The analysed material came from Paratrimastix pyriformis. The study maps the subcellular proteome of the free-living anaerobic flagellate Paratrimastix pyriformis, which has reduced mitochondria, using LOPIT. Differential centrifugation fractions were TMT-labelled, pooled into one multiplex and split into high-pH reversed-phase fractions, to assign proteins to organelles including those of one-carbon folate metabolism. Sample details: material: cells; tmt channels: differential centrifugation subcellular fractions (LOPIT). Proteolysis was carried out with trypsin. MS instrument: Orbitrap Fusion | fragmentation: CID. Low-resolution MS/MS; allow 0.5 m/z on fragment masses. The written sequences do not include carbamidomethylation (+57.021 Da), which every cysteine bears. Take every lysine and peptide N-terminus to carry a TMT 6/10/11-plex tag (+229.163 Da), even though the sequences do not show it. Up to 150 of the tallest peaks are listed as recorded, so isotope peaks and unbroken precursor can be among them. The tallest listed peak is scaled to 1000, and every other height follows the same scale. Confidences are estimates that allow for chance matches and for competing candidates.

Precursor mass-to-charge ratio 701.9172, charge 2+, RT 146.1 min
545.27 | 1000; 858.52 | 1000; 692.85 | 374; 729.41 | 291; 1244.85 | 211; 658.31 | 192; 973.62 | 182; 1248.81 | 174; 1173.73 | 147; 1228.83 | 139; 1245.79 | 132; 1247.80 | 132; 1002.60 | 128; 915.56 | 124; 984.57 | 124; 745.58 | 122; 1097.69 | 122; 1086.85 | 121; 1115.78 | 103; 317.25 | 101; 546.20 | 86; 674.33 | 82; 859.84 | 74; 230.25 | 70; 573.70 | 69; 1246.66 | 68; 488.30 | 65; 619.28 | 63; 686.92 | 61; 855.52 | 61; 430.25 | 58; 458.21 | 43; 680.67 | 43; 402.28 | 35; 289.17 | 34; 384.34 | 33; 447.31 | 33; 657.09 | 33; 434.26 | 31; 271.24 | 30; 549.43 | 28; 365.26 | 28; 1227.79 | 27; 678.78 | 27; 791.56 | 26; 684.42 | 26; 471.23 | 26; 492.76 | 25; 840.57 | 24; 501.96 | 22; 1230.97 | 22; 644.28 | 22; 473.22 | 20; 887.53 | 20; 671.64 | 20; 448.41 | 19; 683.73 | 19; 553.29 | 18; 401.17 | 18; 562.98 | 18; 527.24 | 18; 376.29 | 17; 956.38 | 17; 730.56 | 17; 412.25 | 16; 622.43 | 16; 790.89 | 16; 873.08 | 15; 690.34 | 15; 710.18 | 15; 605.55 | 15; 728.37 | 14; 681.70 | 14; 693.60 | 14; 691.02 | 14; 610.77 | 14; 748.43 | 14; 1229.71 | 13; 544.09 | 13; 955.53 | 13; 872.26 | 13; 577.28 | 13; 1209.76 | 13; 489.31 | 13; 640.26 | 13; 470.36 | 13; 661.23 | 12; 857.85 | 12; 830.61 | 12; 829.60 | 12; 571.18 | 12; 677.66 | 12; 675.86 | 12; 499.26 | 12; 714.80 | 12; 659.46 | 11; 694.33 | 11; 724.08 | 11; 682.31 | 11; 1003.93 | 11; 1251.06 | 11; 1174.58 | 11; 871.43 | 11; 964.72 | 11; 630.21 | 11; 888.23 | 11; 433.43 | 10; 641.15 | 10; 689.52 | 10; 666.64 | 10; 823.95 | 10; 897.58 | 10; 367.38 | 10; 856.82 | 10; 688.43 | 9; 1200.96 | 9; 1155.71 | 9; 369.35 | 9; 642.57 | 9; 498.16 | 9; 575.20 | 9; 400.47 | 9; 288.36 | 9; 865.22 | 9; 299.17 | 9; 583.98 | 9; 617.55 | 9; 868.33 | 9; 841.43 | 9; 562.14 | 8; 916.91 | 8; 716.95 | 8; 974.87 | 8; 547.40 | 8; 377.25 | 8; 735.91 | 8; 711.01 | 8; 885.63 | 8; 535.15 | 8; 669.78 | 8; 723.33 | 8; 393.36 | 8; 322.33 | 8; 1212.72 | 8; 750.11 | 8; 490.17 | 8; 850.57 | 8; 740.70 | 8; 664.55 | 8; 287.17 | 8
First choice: SLDLAWSLLR
Probability: 0.99
Elemental formula: C62[13C]4H108N15[15N]O17; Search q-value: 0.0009; Precursor neutral mass: 1401.820 Da; Peptide ends: one end was not made by the enzyme
Fragment ions: y(4) at 488.30; y(5) at 674.33; y(6) at 745.58; y(7) at 858.52; y(8) at 973.62; y(9) at 1086.85; b(1) at 317.25; b(2) at 430.25; b(3) at 545.27; b(4) at 658.31; b(5) at 729.41; b(6) at 915.56; b(7) at 1002.60; b(8) at 1115.78; b(9) at 1228.83; y(2)-NH3 at 271.24; y(3)-NH3 at 384.34; y(4)-NH3 at 471.23; y(7)-H2O at 840.57; b(7)-H2O at 984.57; b(8)-H2O at 1097.69; a(1) at 289.17; a(2) at 402.28; a(6) at 887.53; parent-H2O²⁺ at 692.85; y(4) isotope at 489.31; b(3) isotope at 546.20; b(4) isotope at 659.46; b(5) isotope at 730.56; y(7)-H2O isotope at 841.43; b(9) isotope at 1229.71